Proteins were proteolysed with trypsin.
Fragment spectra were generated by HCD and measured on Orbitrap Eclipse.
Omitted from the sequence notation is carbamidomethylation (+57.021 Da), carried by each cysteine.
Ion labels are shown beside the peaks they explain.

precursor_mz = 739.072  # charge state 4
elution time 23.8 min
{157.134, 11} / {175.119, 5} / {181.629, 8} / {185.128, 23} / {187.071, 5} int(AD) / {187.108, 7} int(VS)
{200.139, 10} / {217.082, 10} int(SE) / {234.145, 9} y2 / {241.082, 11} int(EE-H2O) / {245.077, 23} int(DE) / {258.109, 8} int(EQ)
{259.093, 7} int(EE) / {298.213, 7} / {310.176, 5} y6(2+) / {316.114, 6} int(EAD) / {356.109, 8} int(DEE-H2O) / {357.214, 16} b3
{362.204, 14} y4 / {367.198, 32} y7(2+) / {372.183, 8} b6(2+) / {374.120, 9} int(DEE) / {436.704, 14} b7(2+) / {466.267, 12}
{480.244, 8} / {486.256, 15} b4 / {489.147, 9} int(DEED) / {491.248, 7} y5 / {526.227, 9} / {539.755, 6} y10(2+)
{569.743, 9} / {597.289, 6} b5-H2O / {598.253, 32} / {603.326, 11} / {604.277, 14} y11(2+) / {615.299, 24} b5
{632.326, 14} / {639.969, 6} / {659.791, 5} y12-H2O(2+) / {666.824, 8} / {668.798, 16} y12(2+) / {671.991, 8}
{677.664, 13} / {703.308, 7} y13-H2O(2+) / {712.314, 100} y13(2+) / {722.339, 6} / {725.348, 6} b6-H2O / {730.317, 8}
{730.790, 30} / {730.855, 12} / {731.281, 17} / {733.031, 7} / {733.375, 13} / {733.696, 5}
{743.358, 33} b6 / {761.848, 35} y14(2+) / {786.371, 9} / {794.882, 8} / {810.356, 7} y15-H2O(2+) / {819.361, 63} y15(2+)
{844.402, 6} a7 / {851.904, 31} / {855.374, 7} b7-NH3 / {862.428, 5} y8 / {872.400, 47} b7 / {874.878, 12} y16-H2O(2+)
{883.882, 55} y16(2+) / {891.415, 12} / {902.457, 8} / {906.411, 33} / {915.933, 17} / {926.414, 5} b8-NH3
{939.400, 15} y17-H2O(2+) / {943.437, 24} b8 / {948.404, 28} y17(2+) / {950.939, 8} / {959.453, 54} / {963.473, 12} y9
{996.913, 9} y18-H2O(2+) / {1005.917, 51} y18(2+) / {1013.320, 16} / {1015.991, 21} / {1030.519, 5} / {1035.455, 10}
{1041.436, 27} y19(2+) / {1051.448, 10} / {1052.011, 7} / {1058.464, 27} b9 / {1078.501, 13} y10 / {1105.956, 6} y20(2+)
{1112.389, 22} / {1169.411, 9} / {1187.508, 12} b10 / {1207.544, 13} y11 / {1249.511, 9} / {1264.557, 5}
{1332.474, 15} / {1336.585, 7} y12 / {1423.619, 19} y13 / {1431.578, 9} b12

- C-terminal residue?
  K = lysine.

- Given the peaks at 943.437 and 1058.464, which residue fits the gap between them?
  Taking the difference yields 115.027, in agreement with aspartate (D), residue mass 115.027.

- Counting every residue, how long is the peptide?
  It contains 26 residues.

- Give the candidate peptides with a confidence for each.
  #1 KVEEEQEADEEDVSEEDTENKEGASK, probability 99%

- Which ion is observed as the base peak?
  For m/z 712.314, the assignment is y13(2+): the last 13 residues (SEEDTENKEGASK), charge 2+.